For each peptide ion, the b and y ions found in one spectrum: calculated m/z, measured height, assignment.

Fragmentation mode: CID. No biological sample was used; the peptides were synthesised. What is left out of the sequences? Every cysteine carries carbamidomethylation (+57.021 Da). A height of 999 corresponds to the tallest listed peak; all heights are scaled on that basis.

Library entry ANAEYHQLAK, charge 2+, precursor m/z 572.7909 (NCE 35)
186.087 168 b2
218.150 140 y2
257.124 209 b3
331.234 113 y3
343.648 2 b6++
380.211 59 y6++
386.167 105 b4
444.732 74 y7++
459.293 264 y4
464.220 3 b8++
480.251 999 y8++
499.738 62 b9++
537.272 441 y9++
549.230 143 b5
596.352 590 y5
686.289 231 b6
759.415 744 y6
814.348 141 b7
888.457 422 y7
927.432 181 b8
959.495 409 y8
998.469 327 b9

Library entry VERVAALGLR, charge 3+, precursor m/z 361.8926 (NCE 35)
144.605 4 y2++
173.116 30 y3++
175.119 34 y1
193.113 4 b3++
229.658 233 y4++
242.648 38 b4++
265.176 66 y5++
278.166 84 b5++
288.203 73 y2
300.695 52 y6++
313.685 119 b6++
345.224 999 y3
350.229 46 y7++
370.227 159 b7++
385.219 46 b3
398.737 28 b8++
428.280 137 y8++
455.279 10 b9++
458.309 275 y4
484.288 63 b4
492.801 180 y9++
529.346 140 y5
555.325 101 b5
600.383 12 y6
626.362 316 b6
699.451 1 y7
739.446 12 b7
796.468 4 b8
855.552 1 y8

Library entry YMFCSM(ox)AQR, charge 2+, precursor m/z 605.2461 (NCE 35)
175.119 23 y1
261.129 7 y4++
295.111 250 b2
303.178 47 y2
374.215 80 y3
384.660 24 y6++
442.180 120 b3
458.194 673 y7++
521.250 61 y4
523.714 132 y8++
608.282 23 y5
689.242 10 b5
768.313 406 y6
836.278 31 b6
907.315 44 b7
915.381 999 y7
1035.373 95 b8
1046.422 35 y8

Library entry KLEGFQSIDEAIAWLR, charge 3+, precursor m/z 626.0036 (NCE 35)
175.119 4 y1
186.118 4 b3++
242.186 29 b2
273.163 21 y4++
288.163 145 b5++
288.203 145 y2
329.705 58 y5++
352.192 20 b6++
365.224 24 y6++
371.229 47 b3
428.250 60 b4
452.250 68 b8++
474.282 885 y3
487.259 87 y8++
543.801 74 y9++
545.319 951 y4
574.285 220 b10++
575.319 235 b5
587.317 136 y10++
609.804 567 b11++
651.346 47 y11++
658.404 436 y5
666.346 677 b12++
701.864 999 b13++
703.377 267 b6
724.880 50 y12++
729.441 182 y6
753.391 77 y13++
790.409 110 b7
794.904 299 b14++
817.912 210 y14++
851.446 484 b15++
858.483 69 y7
874.454 105 y15++
903.493 81 b8
973.510 115 y8
1018.520 39 b9
1086.594 12 y9
1147.563 15 b10
1173.626 6 y10
1218.600 66 b11
1331.684 6 b12
1402.721 4 b13

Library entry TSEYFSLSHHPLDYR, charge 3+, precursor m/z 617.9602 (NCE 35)
175.119 3 y1
189.087 19 b2
227.108 5 y3++
318.130 38 b3
332.177 52 y5++
338.182 652 y2
400.706 10 y6++
453.209 51 y3
469.236 29 y7++
481.193 47 b4
512.752 109 y8++
526.738 12 b9++
566.293 13 y4
569.294 54 y9++
595.267 35 b10++
612.810 29 y10++
628.261 2 b5
643.794 5 b11++
663.346 126 y5
686.344 393 y11++
700.336 8 b12++
715.293 8 b6
757.849 999 b13++
767.875 464 y12++
800.405 54 y6
828.377 8 b7
832.397 534 y13++
875.913 115 y14++
915.409 6 b8
937.464 4 y7
1024.496 7 y8
1052.468 11 b9
1189.527 23 b10
1224.612 2 y10

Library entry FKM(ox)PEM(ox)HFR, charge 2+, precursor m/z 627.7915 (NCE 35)
276.171 316 b2
322.187 27 y2
325.154 32 b5++
368.166 30 y5++
423.206 203 b3
459.246 86 y3
467.202 258 b7++
490.210 434 y7++
520.259 122 b4
540.736 148 b8++
554.257 169 y8++
606.282 926 y4
649.301 40 b5
735.324 83 y5
796.337 92 b6
832.377 999 y6
933.396 85 b7
979.412 400 y7
1080.464 98 b8
1107.507 83 y8

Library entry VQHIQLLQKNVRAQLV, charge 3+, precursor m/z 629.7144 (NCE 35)
183.100 2 b3++
228.134 29 b2
231.170 11 y2
303.672 3 b5++
343.221 3 y6++
359.229 3 y3
360.214 3 b6++
365.193 44 b3
400.243 4 y7++
416.756 5 b7++
430.266 3 y4
464.290 16 y8++
478.277 25 b4
480.785 12 b8++
528.320 16 y9++
544.832 10 b9++
584.862 40 y10++
586.367 54 y5
601.854 21 b10++
606.336 23 b5
641.404 12 y11++
651.388 40 b11++
685.436 33 y6
705.433 96 y12++
719.420 28 b6
729.439 26 b12++
761.975 241 y13++
764.957 10 b13++
799.478 74 y7
830.504 999 y14++
832.504 45 b7
885.529 241 b15++
894.534 29 y15++
927.573 26 y8
960.562 33 b8
1055.632 11 y9
1088.657 5 b9
1168.716 3 y10
1202.700 1 b10
1281.800 2 y11
1301.769 1 b11
1409.859 3 y12
1522.943 1 y13

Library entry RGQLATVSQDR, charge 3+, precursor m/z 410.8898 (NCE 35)
145.577 1 y2++
171.598 2 b3++
175.119 42 y1
209.606 7 y3++
214.130 14 b2
228.140 19 b4++
253.122 97 y4++
263.658 132 b5++
290.146 67 y2
302.656 129 y5++
314.182 123 b6++
342.188 58 b3
353.180 198 y6++
363.716 279 b7++
388.698 11 y7++
418.204 165 y3
445.241 2 y8++
455.272 145 b4
471.262 65 b9++
505.237 999 y4
526.310 148 b5
528.775 16 b10++
537.781 2 y10++
604.305 91 y5
627.357 104 b6
705.353 134 y6
726.426 43 b7
776.390 2 y7
813.458 2 b8
889.474 1 y8

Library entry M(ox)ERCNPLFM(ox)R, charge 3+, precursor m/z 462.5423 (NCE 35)
161.581 5 y2++
175.119 47 y1
217.097 10 b3++
235.115 27 y3++
277.085 18 b2
297.112 9 b4++
322.154 86 y2
340.183 670 y5++
354.134 302 b5++
397.205 38 y6++
402.660 365 b6++
433.186 36 b3
459.202 2 b7++
469.223 999 y3
477.220 15 y7++
532.736 76 b8++
555.271 65 y8++
582.307 131 y4
593.217 79 b4
606.254 34 b9++
619.792 42 y9++
679.360 302 y5
707.260 283 b5
793.403 7 y6
804.313 3 b6
917.397 11 b7
953.433 1 y7
1064.465 1 b8
1109.534 2 y8